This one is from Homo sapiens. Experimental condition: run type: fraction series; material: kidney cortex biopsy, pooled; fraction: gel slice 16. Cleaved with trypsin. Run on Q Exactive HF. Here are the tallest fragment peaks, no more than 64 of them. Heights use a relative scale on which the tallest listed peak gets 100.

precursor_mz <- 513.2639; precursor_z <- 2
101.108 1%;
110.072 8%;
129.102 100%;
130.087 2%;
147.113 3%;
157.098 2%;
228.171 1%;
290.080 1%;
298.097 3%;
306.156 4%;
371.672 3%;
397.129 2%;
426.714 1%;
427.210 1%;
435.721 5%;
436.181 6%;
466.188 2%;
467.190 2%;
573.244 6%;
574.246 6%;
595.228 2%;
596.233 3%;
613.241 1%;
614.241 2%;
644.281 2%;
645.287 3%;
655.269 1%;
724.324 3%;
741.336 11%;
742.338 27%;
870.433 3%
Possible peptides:
- GVKPAHC[Carbamidomethyl]EK (99%)
Modified residues: carbamidomethylation on C7; Elemental formula: C43H72N14O13S; Calculated mass: 1024.5124 Da; Precursor error: +0.8 ppm; Protein: Ketimine reductase mu-crystallin (CRYM, Q14894); Residues: 278-286; Species: Homo sapiens
What each peak is:
- 147.113: y1+
- 436.181: y3+
- 573.244: y4+
- 644.281: y5+
- 741.336: y6+
- 157.098: b2+
- 130.087: y1-NH3+
- 129.102: a2+
- 228.171: internal-VK
- 290.080: internal-C[Carbamidomethyl]E
- 298.097: internal-HC[Carbamidomethyl]
- 306.156: internal-PAH
- 466.188: internal-PAHC[Carbamidomethyl]
- 595.228: internal-PAHC[Carbamidomethyl]E
- 101.108: imm(K)
- 110.072: imm(H)